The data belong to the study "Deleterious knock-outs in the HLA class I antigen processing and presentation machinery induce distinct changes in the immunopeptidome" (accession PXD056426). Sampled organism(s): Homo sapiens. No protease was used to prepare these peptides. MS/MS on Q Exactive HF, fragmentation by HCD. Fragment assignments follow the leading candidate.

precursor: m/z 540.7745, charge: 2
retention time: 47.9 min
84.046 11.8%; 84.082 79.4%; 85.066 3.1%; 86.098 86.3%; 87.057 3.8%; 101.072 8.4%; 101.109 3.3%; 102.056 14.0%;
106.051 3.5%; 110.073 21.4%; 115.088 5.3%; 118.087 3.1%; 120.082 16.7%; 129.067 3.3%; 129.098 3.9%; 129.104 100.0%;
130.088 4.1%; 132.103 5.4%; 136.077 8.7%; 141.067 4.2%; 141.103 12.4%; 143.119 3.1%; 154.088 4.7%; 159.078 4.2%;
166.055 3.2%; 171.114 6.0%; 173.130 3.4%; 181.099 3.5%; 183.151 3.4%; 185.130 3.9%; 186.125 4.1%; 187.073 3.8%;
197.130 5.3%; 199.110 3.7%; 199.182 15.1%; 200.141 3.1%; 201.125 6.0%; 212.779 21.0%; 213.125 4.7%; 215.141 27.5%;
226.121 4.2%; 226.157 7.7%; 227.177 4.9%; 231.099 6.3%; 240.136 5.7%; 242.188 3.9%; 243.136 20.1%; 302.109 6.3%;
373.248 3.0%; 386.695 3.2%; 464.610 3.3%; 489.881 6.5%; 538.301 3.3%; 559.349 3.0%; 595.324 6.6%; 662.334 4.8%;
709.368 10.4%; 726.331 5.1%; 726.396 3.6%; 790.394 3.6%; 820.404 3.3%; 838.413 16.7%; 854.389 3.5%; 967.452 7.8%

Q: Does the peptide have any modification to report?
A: Nope.

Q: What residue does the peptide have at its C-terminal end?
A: Leucine or isoleucine (L/I)

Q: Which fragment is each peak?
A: y1 132.103, y4 538.301, y5 595.324, y6 709.368, y7 838.413, y8 967.452, b2 243.136, y2-H2O 201.125, y7-H2O 820.404, a2 215.141, immonium E-H2O 84.046, immonium L/I 86.098, immonium N 87.057, immonium E 102.056, immonium Y 136.077

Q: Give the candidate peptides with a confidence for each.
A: LEENGYRSL
Match probability: 0.99

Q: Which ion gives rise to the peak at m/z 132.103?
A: What appears at m/z 132.103 is y1, namely the last residue (L), charge 1+.